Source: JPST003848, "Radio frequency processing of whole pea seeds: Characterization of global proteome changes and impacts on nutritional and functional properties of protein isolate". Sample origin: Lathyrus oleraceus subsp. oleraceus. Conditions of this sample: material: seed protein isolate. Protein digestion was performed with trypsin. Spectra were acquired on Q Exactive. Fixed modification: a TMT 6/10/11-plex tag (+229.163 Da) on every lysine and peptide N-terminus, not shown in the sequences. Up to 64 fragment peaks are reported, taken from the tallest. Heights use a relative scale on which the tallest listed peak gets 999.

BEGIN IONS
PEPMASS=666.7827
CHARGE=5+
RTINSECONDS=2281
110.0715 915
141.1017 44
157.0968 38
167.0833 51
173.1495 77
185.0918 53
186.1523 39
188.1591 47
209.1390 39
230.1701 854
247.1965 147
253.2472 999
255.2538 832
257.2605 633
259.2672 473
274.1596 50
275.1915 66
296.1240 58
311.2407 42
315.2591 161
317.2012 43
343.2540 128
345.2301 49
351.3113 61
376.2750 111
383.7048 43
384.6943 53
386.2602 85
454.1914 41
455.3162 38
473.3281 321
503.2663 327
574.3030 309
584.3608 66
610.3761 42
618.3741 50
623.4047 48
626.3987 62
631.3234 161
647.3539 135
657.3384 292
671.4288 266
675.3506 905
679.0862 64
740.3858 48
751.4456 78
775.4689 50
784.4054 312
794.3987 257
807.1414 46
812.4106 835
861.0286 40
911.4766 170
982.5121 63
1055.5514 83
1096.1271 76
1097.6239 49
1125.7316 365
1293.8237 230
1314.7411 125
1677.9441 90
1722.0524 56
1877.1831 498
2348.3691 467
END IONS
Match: SADATHVAPSESAPEKPAPKPTPK, probability 99%
Elemental formula: C137[13C]16H249N33[15N]4O44 | Theoretical neutral mass: 3328.8802 Da | Share of listed intensity explained: 59% | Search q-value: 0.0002 | Source protein: dihydrolipoyllysine-residue succinyltransferase (KIW84_020321, A0A9D4Y522) | Species: Pisum sativum | Residues whose order the peaks leave open: A2-D3, P9-E11, S12-A13, P14-K16, P17-A18, P19-K20, P21-T22
Peak labels: 110.0715 is immonium H, 157.0968 is internal PS-CO, 185.0918 is internal PS, 230.1701 is intact tag, 317.2012 is b1, 376.2750 is y1, 455.3162 is y2-H2O, 473.3281 is y2, 503.2663 is b3, 574.3030 is b4, 584.3608 is internal PEK, 623.4047 is internal KPAP, 626.3987 is y11+++, 647.3539 is a5, 657.3384 is b5-H2O, 671.4288 is y4, 675.3506 is b5, 679.0862 is y13+++, 794.3987 is b6-H2O, 807.1414 is y17+++, 812.4106 is b6, 911.4766 is b7, 982.5121 is b8, 1125.7316 is y6, 1293.8237 is y8, 1877.1831 is y11, 2348.3691 is y16